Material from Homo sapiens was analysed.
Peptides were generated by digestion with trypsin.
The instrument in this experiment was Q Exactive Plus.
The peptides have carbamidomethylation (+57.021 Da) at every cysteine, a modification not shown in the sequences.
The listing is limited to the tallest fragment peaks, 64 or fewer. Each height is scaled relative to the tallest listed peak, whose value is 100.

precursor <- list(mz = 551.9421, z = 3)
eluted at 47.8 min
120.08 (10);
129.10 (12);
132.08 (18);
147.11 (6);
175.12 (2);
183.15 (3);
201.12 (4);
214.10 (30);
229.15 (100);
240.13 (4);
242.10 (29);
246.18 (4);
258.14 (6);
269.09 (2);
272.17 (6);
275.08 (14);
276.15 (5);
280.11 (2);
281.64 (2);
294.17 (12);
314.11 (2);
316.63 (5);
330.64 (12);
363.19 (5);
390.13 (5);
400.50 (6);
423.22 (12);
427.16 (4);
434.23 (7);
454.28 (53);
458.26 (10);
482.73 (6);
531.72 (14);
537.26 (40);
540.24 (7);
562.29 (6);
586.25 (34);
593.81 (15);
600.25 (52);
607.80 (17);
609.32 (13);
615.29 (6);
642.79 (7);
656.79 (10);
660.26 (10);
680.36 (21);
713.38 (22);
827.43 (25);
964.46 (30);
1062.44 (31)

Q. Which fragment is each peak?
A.
| m/z | ion |
|---|---|
| 229.15 | y2 +PL |
| 294.17 | b2 +RH |
| 660.26 | b5 +S[Phospho]AQ |
| 330.64 | b5 2+ |
| 1062.44 | b9 |
| 531.72 | b9 2+ |
| 600.25 | b10 2+ +H |
| 656.79 | b11 2+ +I |
| 276.15 | b2-H2O |
| 363.19 | b3-H3PO4 |
| 434.23 | b4-H3PO4 |
| 562.29 | b5-H3PO4 |
| 281.64 | b5-H3PO4 2+ |
| 964.46 | b9-H3PO4 |
| 482.73 | b9-H3PO4 2+ |
| 607.80 | b11-H3PO4 2+ |
| 201.12 | int. LS |
| 427.16 | int. SSDH |

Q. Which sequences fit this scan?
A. RHS[Phospho]AQLSSDHIIPL [99%]

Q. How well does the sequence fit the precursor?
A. The calculated m/z equals 551.9418; accordingly, the error equals +0.5 ppm.